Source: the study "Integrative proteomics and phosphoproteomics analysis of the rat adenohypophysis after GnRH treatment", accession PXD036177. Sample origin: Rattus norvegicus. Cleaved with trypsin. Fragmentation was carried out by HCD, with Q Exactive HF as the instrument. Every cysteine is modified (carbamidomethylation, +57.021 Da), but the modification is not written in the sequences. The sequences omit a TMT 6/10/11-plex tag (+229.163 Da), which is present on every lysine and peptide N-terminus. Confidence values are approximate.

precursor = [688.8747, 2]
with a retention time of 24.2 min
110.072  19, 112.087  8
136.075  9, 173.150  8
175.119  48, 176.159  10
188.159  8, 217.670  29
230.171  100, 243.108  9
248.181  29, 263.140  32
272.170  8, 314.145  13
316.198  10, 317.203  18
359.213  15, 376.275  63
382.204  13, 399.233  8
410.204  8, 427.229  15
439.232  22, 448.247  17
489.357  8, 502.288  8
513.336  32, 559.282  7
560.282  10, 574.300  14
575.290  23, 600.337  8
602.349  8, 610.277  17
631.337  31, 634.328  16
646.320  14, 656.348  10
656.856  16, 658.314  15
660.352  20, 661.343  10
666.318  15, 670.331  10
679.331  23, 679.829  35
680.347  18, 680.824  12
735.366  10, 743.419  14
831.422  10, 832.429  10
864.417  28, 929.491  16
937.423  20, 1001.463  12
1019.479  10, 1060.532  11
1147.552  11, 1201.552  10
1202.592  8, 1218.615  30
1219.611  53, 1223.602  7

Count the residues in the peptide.
7 amino acid residues.

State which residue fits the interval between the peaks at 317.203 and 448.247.
Gap of 131.044 observed, consistent with residue mass 131.040 for methionine (M).

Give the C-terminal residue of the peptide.
It is lysine (K).

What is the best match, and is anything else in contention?
- SMWTEHK | 0.98

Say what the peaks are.
110.072: immonium H | 230.171: cleaved tag | 317.203: b1 | 376.275: y1 | 448.247: b2 | 513.336: y2 | 634.328: b3 | 680.347: prec-NH3++ | 735.366: b4 | 743.419: y4 | 864.417: b5 | 929.491: y5 | 1001.463: b6 | 1060.532: y6

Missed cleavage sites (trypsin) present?
No.